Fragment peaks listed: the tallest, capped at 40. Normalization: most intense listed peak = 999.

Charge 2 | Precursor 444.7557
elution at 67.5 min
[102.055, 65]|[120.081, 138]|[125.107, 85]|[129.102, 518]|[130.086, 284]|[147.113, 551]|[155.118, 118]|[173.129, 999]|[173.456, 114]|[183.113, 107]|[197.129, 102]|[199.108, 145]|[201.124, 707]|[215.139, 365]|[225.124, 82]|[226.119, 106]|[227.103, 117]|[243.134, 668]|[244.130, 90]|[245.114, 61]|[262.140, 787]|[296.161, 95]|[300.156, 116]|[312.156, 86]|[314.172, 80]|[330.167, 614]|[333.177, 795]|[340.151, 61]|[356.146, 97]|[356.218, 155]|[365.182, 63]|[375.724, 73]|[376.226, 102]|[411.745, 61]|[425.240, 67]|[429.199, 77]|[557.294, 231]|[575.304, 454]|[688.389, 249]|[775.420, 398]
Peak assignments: imm. E 102.055, y(1)-H2O 129.102, y(1)-NH3 130.086, y(1) 147.113, a(2) 173.129, b(2)-H2O 183.113, b(2) 201.124, int IE-CO 215.139, int IE-H2O 225.124, int IE 243.134, y(2)-H2O 244.130, y(2)-NH3 245.114, y(2) 262.140, int ELA-H2O 296.161, int LAD 300.156, int SIE-H2O 312.156, int ELA 314.172, int SIE 330.167, y(3) 333.177, int IEL 356.218, b(4)-H2O 425.240, int ELAD 429.199, y(5)-H2O 557.294, y(5) 575.304, y(6) 688.389, y(7) 775.420
Ranked matches:
1) LSIELADK (prob. 0.99)
Monoisotopic mass: 887.4964 Da; Mass error: +0.5 ppm; Intensity explained: 86%; Bond coverage: 6 of 7; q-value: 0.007; Protein: Phosphoglucomutase/phosphomannomutase, alpha/beta/alpha domain II (pgm, D5RAG9); Residues: 304-311

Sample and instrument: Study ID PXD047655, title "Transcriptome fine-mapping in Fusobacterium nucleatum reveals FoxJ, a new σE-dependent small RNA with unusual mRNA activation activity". Sample species: Fusobacterium nucleatum subsp. nucleatum ATCC 23726. Experimental condition: strain: ATCC 23726; material: cells; genome: NZ_CP028109.1. The proteins underwent trypsin digestion. Measured on Orbitrap Fusion (HCD).